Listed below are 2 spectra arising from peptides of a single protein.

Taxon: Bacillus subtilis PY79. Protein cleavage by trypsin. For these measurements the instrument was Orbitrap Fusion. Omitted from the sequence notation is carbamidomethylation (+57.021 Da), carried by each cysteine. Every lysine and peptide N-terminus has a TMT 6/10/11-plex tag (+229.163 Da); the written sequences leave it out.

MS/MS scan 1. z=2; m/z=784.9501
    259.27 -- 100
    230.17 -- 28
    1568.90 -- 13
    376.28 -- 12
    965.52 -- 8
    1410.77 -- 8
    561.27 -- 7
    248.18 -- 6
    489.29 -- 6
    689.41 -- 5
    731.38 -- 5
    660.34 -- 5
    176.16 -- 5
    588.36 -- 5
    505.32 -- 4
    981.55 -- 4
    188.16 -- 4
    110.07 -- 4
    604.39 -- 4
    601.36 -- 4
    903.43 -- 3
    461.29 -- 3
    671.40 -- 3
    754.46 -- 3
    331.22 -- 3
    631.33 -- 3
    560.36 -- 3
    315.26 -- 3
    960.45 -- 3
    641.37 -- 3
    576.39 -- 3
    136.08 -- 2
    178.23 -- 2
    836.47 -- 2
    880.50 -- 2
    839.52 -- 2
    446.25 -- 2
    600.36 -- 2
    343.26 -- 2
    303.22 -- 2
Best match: TGTVTFEVEK
Assignment confidence: near certain, 99%
Peak assignments: 376.28 is y1 | 505.32 is y2 | 604.39 is y3 | 880.50 is y5 | 981.55 is y6 | 331.22 is b1 | 489.29 is b3 | 588.36 is b4 | 689.41 is b5 | 836.47 is b6 | 965.52 is b7 | 671.40 is b5-H2O | 303.22 is a1 | 461.29 is a3 | 560.36 is a4 | 1568.90 is p | 230.17 is whole tag

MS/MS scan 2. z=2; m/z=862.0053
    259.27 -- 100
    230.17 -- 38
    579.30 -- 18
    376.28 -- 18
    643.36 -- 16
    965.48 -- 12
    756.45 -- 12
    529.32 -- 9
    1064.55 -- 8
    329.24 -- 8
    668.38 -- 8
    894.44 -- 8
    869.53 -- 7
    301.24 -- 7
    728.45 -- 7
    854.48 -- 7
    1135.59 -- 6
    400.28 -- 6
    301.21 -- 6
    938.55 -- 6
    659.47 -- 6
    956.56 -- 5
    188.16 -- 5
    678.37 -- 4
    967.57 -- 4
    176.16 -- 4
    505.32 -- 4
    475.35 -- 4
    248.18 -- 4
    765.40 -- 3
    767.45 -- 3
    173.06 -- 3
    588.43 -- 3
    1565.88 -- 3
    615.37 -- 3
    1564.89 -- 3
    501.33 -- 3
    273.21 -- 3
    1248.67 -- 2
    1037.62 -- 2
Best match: AYDVSEAVALVK
Assignment confidence: near certain, 99%
Peak assignments: 376.28 is y1 | 475.35 is y2 | 588.43 is y3 | 659.47 is y4 | 301.21 is b1 | 579.30 is b3 | 678.37 is b4 | 765.40 is b5 | 894.44 is b6 | 965.48 is b7 | 1064.55 is b8 | 1135.59 is b9 | 1248.67 is b10 | 273.21 is a1 | 230.17 is whole tag
Apparently also in the isolation window: VAENLLSVYEK, charge 2, m/z 862.01; its peaks: 400.28 is b2 | 505.32 is y2 | 529.32 is b3 | 643.36 is b4 | 668.38 is y3 | 756.45 is b5 | 767.45 is y4 | 854.48 is y5 | 869.53 is b6 | 956.56 is b7 | 967.57 is y6

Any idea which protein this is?
Large ribosomal subunit protein uL1 (rplA, Q06797).

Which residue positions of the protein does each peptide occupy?
AYDVSEAVALVK (20-31), TGTVTFEVEK (142-151).

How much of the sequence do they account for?
Coverage: 22 of 232 residues, 9%.